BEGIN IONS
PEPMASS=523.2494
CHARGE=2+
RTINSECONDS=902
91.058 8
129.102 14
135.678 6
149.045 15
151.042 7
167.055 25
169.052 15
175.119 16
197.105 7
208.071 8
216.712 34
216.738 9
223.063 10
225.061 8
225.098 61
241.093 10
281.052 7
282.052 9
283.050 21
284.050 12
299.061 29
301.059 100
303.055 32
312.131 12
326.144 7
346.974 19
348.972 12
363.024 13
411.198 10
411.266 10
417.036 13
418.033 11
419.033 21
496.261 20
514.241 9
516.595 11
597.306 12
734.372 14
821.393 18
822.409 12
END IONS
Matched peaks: 175.12 is y_1 +R; 496.26 is y_4 +PSH; 597.31 is y_5 +T; 734.37 is y_6 +H; 821.39 is y_7 +S; 411.20 is y_7++; 225.10 is b_2 +SH; 312.13 is b_3 +S; 197.11 is a_2; 514.24 is p-H2O++; 326.14 is internal SHT
Best candidate: SHSHTPSHR
How sure: almost certain, 99%
Modified residues: none | Elemental formula: C42H64N18O14 | Calculated monoisotopic mass: 1044.4849 Da | Precursor error: -0.7 ppm | Intensity explained: 27% | Backbone bonds with an ion: 5 of 8 | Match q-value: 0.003 | Protein: Serine/arginine repetitive matrix protein 2 (Srrm2, Q8BTI8) | Location: 470-478 | Measured neutral mass: 1044.484 Da | Order not fixed by the main ion series: S1-H2, P6-H8

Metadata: Sample origin: Mus musculus. The study asks which proteins bind ARAF in NRAS-mutated mouse melanoma cells. Endogenous ARAF was immunoprecipitated from ARAF-only cells (BRAF and CRAF double knockout, 5 replicates) and from control cells with shRNA knockdown of ARAF (4 replicates). The immune complexes were compared by label-free quantitative LC-MS/MS. Sample details: strain: NRAS-mutated mouse melanoma cells; material: cultured melanoma cells; medium: HAM F-12 with 10% fetal bovine serum; extract: anti-ARAF immunoprecipitation, on-bead tryptic digest. The digesting enzyme was trypsin. Precursors were fragmented using HCD; instrument: Q Exactive HF-X.